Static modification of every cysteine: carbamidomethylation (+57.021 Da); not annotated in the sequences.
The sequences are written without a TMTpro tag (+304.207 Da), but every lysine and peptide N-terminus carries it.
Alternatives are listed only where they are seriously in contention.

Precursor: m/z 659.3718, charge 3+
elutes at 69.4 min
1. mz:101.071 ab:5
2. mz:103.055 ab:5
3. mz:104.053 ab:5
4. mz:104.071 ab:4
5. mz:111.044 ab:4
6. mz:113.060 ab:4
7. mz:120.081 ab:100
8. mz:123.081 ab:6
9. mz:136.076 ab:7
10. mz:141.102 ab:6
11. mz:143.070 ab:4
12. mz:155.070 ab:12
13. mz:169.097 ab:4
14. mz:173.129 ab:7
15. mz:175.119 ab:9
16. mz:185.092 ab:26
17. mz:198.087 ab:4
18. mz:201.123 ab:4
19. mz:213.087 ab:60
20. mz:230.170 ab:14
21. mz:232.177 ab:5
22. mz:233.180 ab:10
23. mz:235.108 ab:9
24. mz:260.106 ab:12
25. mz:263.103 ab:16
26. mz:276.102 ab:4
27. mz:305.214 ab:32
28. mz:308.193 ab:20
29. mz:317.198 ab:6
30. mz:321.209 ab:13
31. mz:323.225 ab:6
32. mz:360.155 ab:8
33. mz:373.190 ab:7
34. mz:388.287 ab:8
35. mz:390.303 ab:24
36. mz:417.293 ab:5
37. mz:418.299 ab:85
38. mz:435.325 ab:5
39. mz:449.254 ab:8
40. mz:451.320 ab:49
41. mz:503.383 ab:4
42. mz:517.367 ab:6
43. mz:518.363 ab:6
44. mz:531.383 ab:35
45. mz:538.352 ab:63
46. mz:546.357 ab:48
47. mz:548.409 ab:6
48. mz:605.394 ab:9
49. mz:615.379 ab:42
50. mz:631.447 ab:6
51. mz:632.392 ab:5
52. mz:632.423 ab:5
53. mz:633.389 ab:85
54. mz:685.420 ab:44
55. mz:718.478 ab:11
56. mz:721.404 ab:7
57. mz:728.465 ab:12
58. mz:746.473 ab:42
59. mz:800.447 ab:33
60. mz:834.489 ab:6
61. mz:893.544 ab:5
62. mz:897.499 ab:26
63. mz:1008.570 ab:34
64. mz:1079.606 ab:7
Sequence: LQSLFDAPDFSK
Estimated confidence: 0.99
Modified residues: only the fixed ones; Molecular formula: C79[13C]14H144N16[15N]4O26; Precursor mass error: +1.2 ppm; Intensity explained: 78%; Backbone bonds with an ion: 11 of 11; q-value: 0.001; Protein match: Pigment epithelium-derived factor (SERPINF1, Q95121); Protein positions: 332-343; Species: Bos taurus; Precursor neutral mass: 1975.094 Da; Residues whose order the peaks leave open: none
Fragment ions:
| m/z | ion |
|---|---|
| 451.320 | y1 |
| 538.352 | y2 |
| 685.420 | y3 |
| 800.447 | y4 |
| 897.499 | y5 |
| 449.254 | y5++ |
| 418.299 | b1 |
| 546.357 | b2 |
| 633.389 | b3 |
| 746.473 | b4 |
| 893.544 | b5 |
| 1008.570 | b6 |
| 1079.606 | b7 |
| 615.379 | b3-H2O |
| 728.465 | b4-H2O |
| 390.303 | a1 |
| 518.363 | a2 |
| 605.394 | a3 |
| 718.478 | a4 |
| 141.102 | int. AP-CO |
| 169.097 | int. AP |
| 173.129 | int. SL-CO |
| 185.092 | int. PD-CO |
| 201.123 | int. SL |
| 213.087 | int. PD |
| 235.108 | int. FS |
| 263.103 | int. FD |
| 360.155 | int. PDF |
| 101.071 | immonium Q |
| 120.081 | immonium F |
| 305.214 | intact tag |

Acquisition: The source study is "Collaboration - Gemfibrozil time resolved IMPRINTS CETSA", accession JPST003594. The biological material was derived from Homo sapiens. Time-resolved IMPRINTS-CETSA (thermal shift proteomics) study of PC3 prostate cancer cells treated with 1 mM gemfibrozil, to find proteins whose thermal stability changes over time after treatment. DMSO control and four treatment times (30 min, 2 h, 6 h, 12 h) in three biological replicates were TMT16-multiplexed per heating temperature and fractionated before LC-MS. Sample conditions: strain: PC3; fraction: 17. Protein cleavage by trypsin. The instrument in this experiment was Q Exactive; ions were fragmented by HCD.